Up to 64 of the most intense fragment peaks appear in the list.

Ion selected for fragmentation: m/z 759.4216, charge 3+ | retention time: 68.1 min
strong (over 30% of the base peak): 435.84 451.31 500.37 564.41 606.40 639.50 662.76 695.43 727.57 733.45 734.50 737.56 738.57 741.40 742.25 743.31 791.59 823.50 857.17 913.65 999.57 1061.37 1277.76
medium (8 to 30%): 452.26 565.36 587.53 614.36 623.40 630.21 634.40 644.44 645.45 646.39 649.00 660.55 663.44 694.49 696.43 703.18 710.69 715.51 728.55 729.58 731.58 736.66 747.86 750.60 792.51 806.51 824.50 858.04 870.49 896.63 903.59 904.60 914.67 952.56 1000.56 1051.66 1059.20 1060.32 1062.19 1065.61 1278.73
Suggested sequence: (tmtpro)-TEVVHEPDIEQMLK(tmtpro)
ID confidence: 99%
Chemical formula: C88[13C]14H168N20[15N]4O31S; Precursor error: +2.2 ppm; Share of listed intensity explained: 61%; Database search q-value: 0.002; Organism: Homo sapiens; Observed mass: 2275.243 Da
Annotated peaks: y1+ = 451.31, y2+ = 564.41, y3+ = 695.43, y4+ = 823.50, y5+ = 952.56, y6+ = 1065.61, y8+ = 1277.76, y8++ = 639.50, b3+ = 634.40, b4+ = 733.45, b5+ = 870.49, b5++ = 435.84, b6+ = 999.57, b6++ = 500.37, b9++ = 662.76, b10++ = 727.57, b11++ = 791.59, b12++ = 857.17, b13++ = 913.65, y4-NH3+ = 806.51, b4-H2O+ = 715.51, b13-H2O++ = 904.60, a3+ or b8++ = 606.40, y1+ isotope = 452.26, y2+ isotope = 565.36, y3+ isotope = 696.43, b4+ isotope = 734.50, y4+ isotope = 824.50, b6+ isotope = 1000.56, y8+ isotope = 1278.73

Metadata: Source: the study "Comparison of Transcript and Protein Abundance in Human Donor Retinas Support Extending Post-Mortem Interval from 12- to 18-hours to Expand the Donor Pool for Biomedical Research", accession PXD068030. Organism(s): Homo sapiens. Sample details: material: retina (macular punch inferior to fovea); mixed in multiplex: post-mortem interval 12 h and 18 h, 7 donors; fraction: high pH fraction 21% acetonitrile. enzyme=trypsin. Instrument and fragmentation method: Orbitrap Eclipse, CID. Low-resolution MS/MS; allow 0.5 m/z on fragment masses.